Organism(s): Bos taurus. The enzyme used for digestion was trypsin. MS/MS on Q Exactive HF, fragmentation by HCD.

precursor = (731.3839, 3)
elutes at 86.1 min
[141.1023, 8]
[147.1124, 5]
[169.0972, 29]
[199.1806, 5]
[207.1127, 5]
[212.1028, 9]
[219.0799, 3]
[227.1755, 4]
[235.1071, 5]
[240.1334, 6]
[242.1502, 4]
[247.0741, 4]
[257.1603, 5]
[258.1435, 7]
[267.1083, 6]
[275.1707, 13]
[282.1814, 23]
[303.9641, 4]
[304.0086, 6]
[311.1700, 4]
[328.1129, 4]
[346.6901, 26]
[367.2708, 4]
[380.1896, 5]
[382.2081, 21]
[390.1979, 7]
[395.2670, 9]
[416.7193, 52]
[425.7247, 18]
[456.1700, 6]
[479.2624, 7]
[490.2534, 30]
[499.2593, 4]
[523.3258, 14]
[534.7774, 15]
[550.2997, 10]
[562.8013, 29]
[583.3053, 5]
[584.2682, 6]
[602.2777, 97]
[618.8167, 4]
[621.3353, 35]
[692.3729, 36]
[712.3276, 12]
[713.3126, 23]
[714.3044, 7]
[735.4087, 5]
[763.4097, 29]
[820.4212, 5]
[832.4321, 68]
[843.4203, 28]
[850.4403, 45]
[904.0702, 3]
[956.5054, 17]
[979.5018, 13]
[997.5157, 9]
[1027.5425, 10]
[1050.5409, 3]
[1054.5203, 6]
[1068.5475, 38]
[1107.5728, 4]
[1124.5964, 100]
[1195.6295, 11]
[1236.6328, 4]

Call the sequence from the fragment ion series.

From precursor m/z 731.3839 and charge 3+, the neutral mass comes to 2191.130 Da.

The y-ion series, read from the C-terminus, with a start of 19.018 (water plus a proton):
y1 147.1124: +128.0946 = K
y2 275.1707: +128.0583 = Q
y3 390.1979: +115.0272 = D
y5 602.2777: +212.0798 = a mass that would fit D + P
y7 843.4203: +241.1426 = a mass that would fit L/I + Q
y8 956.5054: +113.0851 = L/I
y9 1027.5425: +71.0371 = A
y10 1124.5964: +97.0539 = P
y11 1195.6295: +71.0331 = A
Step from the last y ion to MH+: 996.51 = a stretch of undetermined residues

Reading from the N-terminal end, the b series starts at a proton (1.007):
b2 267.1083: +266.1010 = a mass that would fit E + H
b3 380.1896: +113.0813 = L/I
b4 479.2624: +99.0728 = V
b5 550.2997: +71.0373 = A
b6 621.3353: +71.0356 = A
b7 692.3729: +71.0376 = A
b8 763.4097: +71.0368 = A
b9 850.4403: +87.0306 = S
b10 997.5157: +147.0754 = F
b11 1068.5475: +71.0318 = A
b13 1236.6328: +168.0853 = a mass that would fit A + P

Partial sequence: <gap 266.1010>LVAAAASFAPAL<gap 241.1426><gap 212.0798>DQK. Each L may be isoleucine.

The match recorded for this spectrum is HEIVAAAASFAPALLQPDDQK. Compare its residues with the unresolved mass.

The gap of 266.1010 is HE, calculated 266.102.
The gap of 241.1426 is LQ, calculated 241.143.
The gap of 212.0798 is PD, calculated 212.080.
Its calculated mass is 2191.127 Da, and the precursor gives 2191.130.

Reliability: near certain
Fragment matches: 147.1124 (y1+), 275.1707 (y2+), 390.1979 (y3+), 602.2777 (y5+), 843.4203 (y7+), 956.5054 (y8+), 1027.5425 (y9+), 1124.5964 (y10+), 562.8013 (y10++), 1195.6295 (y11+), 267.1083 (b2+), 380.1896 (b3+), 479.2624 (b4+), 240.1334 (b4++), 550.2997 (b5+), 621.3353 (b6+), 311.1700 (b6++), 692.3729 (b7+), 346.6901 (b7++), 763.4097 (b8+), 382.2081 (b8++), 850.4403 (b9+), 425.7247 (b9++), 997.5157 (b10+), 499.2593 (b10++), 1068.5475 (b11+), 534.7774 (b11++), 583.3053 (b12++), 1236.6328 (b13+), 618.8167 (b13++), 257.1603 (y2-H2O+), 258.1435 (y2-NH3+), 584.2682 (y5-H2O+), 712.3276 (y6-H2O+), 713.3126 (y6-NH3+), 1107.5728 (y10-NH3+), 832.4321 (b9-H2O+), 416.7193 (b9-H2O++), 979.5018 (b10-H2O+), 490.2534 (b10-H2O++), 1050.5409 (b11-H2O+), 141.1023 (internal AP-CO), 169.0972 (internal AP), 199.1806 (internal LL-CO), 207.1127 (internal SF-CO), 227.1755 (internal LL), 235.1071 (internal SF), 242.1502 (internal LQ), 282.1814 (internal PAL), 328.1129 (internal PDD), 395.2670 (internal PALL), 456.1700 (internal QPDD), 523.3258 (internal PALLQ)